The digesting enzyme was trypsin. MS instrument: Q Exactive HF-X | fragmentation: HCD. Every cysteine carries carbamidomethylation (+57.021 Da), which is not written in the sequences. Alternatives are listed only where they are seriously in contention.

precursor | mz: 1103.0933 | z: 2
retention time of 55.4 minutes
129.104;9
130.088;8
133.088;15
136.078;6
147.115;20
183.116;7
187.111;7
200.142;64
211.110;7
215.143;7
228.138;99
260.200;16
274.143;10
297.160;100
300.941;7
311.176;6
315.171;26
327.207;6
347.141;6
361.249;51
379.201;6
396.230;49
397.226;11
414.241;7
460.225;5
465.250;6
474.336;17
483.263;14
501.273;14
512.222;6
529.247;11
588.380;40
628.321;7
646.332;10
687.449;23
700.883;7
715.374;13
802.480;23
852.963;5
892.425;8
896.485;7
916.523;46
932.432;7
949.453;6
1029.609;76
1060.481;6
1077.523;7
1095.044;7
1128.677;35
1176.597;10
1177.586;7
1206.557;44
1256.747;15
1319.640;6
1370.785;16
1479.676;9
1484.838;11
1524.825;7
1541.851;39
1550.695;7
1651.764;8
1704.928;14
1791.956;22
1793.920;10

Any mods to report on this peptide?
No, there is none to report.

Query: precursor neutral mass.
2204.172 Da, found by subtracting 1.00728 from the m/z and multiplying the difference by 2.

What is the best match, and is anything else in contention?
  NLSVSYGNNQVLNDVNLTIK (0.99)

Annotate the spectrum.
147.115 y1; 260.200 y2; 361.249 y3; 474.336 y4; 588.380 y5; 687.449 y6; 802.480 y7; 916.523 y8; 1029.609 y9; 1128.677 y10; 1256.747 y11; 1370.785 y12; 1484.838 y13; 1541.851 y14; 1704.928 y15; 852.963 y15++; 1791.956 y16; 896.485 y16++; 228.138 b2; 315.171 b3; 414.241 b4; 501.273 b5; 949.453 b9; 129.104 y1-H2O; 130.088 y1-NH3; 1524.825 y14-NH3; 211.110 b2-NH3; 297.160 b3-H2O; 396.230 b4-H2O; 483.263 b5-H2O; 646.332 b6-H2O; 932.432 b9-NH3; 1060.481 b10-NH3; 200.142 a2; 187.111 int SV; 215.143 int LT; 274.143 int SVS; 136.078 Imm-Y
Apparently also in the isolation window: QVVSAATACIPFLENDDSNR (2+), giving 327.207 b3; 1206.557 y10; 1319.640 y11; 1479.676 y12; 1651.764 y14